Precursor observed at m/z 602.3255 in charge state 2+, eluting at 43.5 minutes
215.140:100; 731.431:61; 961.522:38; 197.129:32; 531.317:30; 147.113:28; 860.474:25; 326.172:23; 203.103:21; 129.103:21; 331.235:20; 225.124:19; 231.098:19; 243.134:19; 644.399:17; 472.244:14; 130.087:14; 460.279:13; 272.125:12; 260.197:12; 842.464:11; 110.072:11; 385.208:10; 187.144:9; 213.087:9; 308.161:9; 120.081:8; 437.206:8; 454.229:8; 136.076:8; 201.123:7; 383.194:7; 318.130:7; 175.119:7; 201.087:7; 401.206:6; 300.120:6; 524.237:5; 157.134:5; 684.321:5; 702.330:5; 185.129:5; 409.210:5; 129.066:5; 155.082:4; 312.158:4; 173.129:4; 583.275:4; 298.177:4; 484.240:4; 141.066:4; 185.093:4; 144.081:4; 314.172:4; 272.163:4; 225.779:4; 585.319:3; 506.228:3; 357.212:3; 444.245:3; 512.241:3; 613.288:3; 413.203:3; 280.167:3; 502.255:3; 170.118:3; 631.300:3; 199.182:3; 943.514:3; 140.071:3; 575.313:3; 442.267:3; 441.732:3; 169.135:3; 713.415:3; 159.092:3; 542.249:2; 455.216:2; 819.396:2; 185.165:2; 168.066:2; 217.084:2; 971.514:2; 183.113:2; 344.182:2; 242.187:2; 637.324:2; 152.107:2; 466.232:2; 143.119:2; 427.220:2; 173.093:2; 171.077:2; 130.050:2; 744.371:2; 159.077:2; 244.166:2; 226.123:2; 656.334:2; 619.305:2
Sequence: ELTESLAEAIK - 99%
Elemental formula: C52H90N12O20
Monoisotopic mass: 1202.6394 Da
Explained intensity: 69%
Bonds covered: 9 of 10
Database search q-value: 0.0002
Neutral mass: 1202.636 Da
Order not fixed by the main ion series: E1-L2
Labelled peaks:
129.103,y1-H2O
130.087,y1-NH3
147.113,y1
157.134,internal-LA-CO
173.093,internal-AE-CO
173.129,internal-SL-CO
183.113,internal-SL-H2O
185.129,internal-LA
201.087,internal-AE
201.123,internal-SL
203.103,internal-TE-CO
213.087,internal-TE-H2O
215.140,a2
217.084,internal-ES
225.124,b2-H2O
231.098,internal-TE
242.187,y2-H2O
243.134,b2
260.197,y2
272.125,internal-AEA
272.163,internal-SLA
300.120,internal-TES-H2O
314.172,internal-LAE
318.130,internal-TES
326.172,b3-H2O
331.235,y3
344.182,b3
357.212,y7-H2O(2+)
385.208,internal-LAEA
401.206,internal-ESLA
442.267,y4-H2O
455.216,b4-H2O
460.279,y4
531.317,y5
542.249,b5-H2O
644.399,y6
713.415,y7-H2O
731.431,y7
842.464,y8-H2O
860.474,y8
943.514,y9-H2O
961.522,y9

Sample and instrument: Proteins were digested with trypsin. The peptide ions were fragmented by HCD.